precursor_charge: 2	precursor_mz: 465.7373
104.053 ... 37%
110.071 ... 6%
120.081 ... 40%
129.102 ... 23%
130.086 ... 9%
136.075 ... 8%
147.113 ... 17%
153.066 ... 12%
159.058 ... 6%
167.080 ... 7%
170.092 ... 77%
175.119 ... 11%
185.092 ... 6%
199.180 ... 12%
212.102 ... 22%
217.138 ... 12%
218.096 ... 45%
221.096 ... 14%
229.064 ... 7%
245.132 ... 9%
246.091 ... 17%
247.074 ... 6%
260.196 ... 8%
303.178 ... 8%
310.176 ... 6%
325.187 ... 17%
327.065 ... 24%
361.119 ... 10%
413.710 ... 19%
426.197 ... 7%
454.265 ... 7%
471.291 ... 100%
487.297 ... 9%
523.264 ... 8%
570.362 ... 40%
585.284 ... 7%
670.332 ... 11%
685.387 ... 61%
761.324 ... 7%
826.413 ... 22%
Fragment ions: 471.291 is y4, 685.387 is y6, 218.096 is a2, 570.362 is y5, 104.053 is immonium M, 129.102 is y1-H2O, 212.102 is internal PN, 325.187 is internal PNI, 147.113 is y1, 246.091 is b2, 361.119 is b3, 130.086 is y1-NH3, 260.196 is y2, 229.064 is b2-NH3, 454.265 is y4-NH3, 426.197 is internal DVPN, 247.074 is internal MD
Peptide: NMDVPNIK 99%
Precursor error: -4.3 ppm
Matched intensity: 56%
Bonds covered: 5 of 7
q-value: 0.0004
Observed mass: 929.460 Da

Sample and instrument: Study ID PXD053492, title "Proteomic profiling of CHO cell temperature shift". This one is from Cricetulus griseus. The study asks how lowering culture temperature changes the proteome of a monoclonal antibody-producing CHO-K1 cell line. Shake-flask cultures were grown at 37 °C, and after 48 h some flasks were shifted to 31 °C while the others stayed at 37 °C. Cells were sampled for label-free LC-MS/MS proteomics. Cells were lysed in RIPA buffer with sonication, then digested with trypsin by semi-automated SP3. Peptides were separated by nano C18 reversed-phase LC with a 150 min gradient and analysed by Orbitrap DDA (top 20 HCD) in positive mode. Conditions of this sample: strain: CHO-K1 (monoclonal antibody producing); material: cells; medium: SFM-II; treatment: 37 °C (no shift). Proteolysis: trypsin. Instrument = Orbitrap Eclipse; fragmentation = HCD.